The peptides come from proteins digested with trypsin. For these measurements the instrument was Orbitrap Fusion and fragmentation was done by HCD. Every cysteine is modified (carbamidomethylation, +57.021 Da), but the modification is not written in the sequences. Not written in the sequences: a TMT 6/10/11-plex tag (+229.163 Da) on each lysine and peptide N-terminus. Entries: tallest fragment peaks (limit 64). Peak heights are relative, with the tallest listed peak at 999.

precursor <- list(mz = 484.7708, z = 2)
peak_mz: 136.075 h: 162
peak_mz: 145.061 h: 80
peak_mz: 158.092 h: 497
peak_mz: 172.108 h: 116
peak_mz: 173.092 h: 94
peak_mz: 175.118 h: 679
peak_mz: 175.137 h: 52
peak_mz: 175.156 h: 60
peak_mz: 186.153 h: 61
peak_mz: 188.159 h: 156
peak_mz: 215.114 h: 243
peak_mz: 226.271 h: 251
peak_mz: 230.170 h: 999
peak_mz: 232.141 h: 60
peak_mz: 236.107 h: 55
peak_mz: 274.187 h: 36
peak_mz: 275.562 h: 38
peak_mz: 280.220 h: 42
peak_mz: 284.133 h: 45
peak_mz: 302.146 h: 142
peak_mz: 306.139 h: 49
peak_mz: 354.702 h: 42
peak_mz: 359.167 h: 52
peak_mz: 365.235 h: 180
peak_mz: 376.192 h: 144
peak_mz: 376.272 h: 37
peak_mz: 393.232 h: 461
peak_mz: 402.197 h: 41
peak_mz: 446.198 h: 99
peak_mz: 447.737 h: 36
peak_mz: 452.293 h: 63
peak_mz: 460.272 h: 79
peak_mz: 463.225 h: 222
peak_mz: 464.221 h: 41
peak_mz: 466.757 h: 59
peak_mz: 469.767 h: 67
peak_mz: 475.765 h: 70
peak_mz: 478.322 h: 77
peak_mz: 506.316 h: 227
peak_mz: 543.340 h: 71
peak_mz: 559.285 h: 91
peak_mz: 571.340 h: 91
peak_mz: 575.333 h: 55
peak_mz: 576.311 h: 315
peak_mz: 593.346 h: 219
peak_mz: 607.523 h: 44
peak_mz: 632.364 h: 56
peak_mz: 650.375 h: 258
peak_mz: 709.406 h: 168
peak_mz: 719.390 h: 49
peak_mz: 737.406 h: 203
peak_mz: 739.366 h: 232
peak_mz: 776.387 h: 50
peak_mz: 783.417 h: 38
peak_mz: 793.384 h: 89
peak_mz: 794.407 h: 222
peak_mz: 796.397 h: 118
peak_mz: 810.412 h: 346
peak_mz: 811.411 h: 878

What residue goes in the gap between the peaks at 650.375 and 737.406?
The gap comes to 87.031. The residue that fits is serine (S), residue mass 87.032.

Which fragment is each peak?
y1 +R = 175.12 | y2 +G = 232.14 | y4 +GS = 376.19 | y5 +S = 463.23 | y6 +L = 576.31 | b1 +Y = 393.23 | b2 +L = 506.32 | b3 +S = 593.35 | b4 +G = 650.38 | b5 +S = 737.41 | y1-NH3 = 158.09 | y2-NH3 = 215.11 | y3-NH3 = 302.15 | y4-NH3 = 359.17 | y5-NH3 = 446.20 | y6-NH3 = 559.29 | b3-H2O = 575.33 | b4-H2O = 632.36 | b5-H2O = 719.39 | a1 = 365.24 | a2 = 478.32 | a5 = 709.41 | p-H2O^2 = 475.77 | int SG = 145.06 | imm(Y) = 136.08 | tag ion = 230.17

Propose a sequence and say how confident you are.
YLSGSGR, 99%